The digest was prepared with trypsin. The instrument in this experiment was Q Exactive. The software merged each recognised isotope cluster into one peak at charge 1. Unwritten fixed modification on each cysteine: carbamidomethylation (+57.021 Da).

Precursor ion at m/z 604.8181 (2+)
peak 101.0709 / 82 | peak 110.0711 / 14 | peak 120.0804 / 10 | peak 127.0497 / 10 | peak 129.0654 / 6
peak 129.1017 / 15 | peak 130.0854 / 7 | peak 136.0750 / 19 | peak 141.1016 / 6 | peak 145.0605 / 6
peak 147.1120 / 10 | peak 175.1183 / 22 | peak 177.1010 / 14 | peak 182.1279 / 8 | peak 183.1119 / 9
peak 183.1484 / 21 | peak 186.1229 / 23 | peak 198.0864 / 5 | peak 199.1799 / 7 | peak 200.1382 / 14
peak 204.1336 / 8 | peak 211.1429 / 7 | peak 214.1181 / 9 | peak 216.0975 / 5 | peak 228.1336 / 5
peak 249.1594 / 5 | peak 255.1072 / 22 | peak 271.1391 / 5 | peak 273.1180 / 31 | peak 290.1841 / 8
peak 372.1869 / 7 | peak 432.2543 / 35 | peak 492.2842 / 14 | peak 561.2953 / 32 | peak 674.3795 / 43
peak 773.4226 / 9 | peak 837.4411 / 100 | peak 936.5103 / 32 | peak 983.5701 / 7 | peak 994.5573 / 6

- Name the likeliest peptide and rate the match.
  GSQVYIEGSLR
Posterior probability: 0.99

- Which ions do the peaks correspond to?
  - 837.4411: y7
- 101.0709: immonium Q
- 674.3795: y6
- 432.2543: y4
- 561.2953: y5
- 936.5103: y8
- 273.1180: b3
- 175.1183: y1
- 255.1072: b3-H2O
- 136.0750: immonium Y
- 200.1382: internal QV-CO
- 127.0497: b2-H2O
- 372.1869: b4
- 145.0605: b2
- 198.0864: internal SQ-H2O
- 228.1336: internal QV
- 216.0975: internal SQ